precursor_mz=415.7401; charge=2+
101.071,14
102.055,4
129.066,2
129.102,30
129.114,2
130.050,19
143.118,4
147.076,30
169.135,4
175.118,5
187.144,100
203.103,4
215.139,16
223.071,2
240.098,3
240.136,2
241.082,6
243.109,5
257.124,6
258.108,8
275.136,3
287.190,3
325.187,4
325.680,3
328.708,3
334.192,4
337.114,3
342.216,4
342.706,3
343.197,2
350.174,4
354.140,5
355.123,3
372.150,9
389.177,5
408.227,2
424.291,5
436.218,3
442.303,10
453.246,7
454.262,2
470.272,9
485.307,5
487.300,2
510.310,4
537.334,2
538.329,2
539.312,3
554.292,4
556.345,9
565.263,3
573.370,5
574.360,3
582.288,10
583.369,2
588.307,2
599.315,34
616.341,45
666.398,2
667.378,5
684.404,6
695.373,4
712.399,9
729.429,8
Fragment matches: 101.071: imm Q, 129.066: y1-H2O, 130.050: y1-NH3, 147.076: y1, 187.144: a2, 215.139: b2, 243.109: internal NQ, 257.124: y2-H2O, 258.108: y2-NH3, 275.136: y2, 334.192: b6-NH3++, 342.216: internal KVN, 342.706: b6++, 372.150: y3-NH3, 389.177: y3, 424.291: b4-H2O, 442.303: b4, 470.272: internal KVNQ, 538.329: b5-H2O, 556.345: b5, 599.315: y5-NH3, 616.341: y5, 666.398: b6-H2O, 667.378: b6-NH3, 684.404: b6, 712.399: y6-NH3, 729.429: y6
Top candidate: TLKVNQQ
Confidence: firm, 99%
Modified residues: none; Monoisotopic mass: 829.4658 Da; Matched intensity: 70%; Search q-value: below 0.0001; Protein: Saccharopine dehydrogenase (Amuc_0148, B2ULU8); Location: 403-409; Taxon: Akkermansia muciniphila; Order not shown by the fragments: K3-V4

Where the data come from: Sample species: Akkermansia muciniphila ATCC BAA-835. Sample conditions: strain: MucT (ATCC BAA-835); material: cells; medium: basal medium; treatment: vehicle control; time: 21 h. Cleavage enzyme: trypsin. Spectra were recorded on Orbitrap Exploris 480 using HCD fragmentation.